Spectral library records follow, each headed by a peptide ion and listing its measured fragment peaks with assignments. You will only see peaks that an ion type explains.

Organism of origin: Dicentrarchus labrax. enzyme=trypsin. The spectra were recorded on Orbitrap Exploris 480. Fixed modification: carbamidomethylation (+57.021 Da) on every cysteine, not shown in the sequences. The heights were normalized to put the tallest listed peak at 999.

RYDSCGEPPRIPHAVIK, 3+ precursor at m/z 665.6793
m/z 129.10 intensidad 980 [y1-H2O]
m/z 130.09 intensidad 403 [y1-NH3]
m/z 133.04 intensidad 112 [C(cam) immonium]
m/z 136.08 intensidad 110 [Y immonium]
m/z 147.11 intensidad 999 [y1]
m/z 242.19 intensidad 145 [y2-H2O]
m/z 260.20 intensidad 788 [y2]
m/z 359.27 intensidad 184 [y3]
m/z 430.30 intensidad 141 [y4]
m/z 435.20 intensidad 234 [b3]
m/z 555.84 intensidad 123 [y10-NH3^2+]
m/z 564.36 intensidad 588 [y10^2+]
m/z 609.77 intensidad 591 [b10^2+]
m/z 659.67 intensidad 150 [precursor-H2O^3+]
m/z 660.01 intensidad 233 [precursor-H2O^3+ isotope]
m/z 714.83 intensidad 167 [b12^2+]
m/z 739.28 intensidad 144 [b6]
m/z 780.92 intensidad 81 [y14^2+]
m/z 783.37 intensidad 563 [b13^2+]
m/z 810.38 intensidad 82 [b14-NH3^2+]
m/z 818.89 intensidad 795 [b14^2+]
m/z 859.91 intensidad 99 [b15-NH3^2+]
m/z 868.41 intensidad 769 [b15^2+]
m/z 924.96 intensidad 281 [b16^2+]
Reliability: secure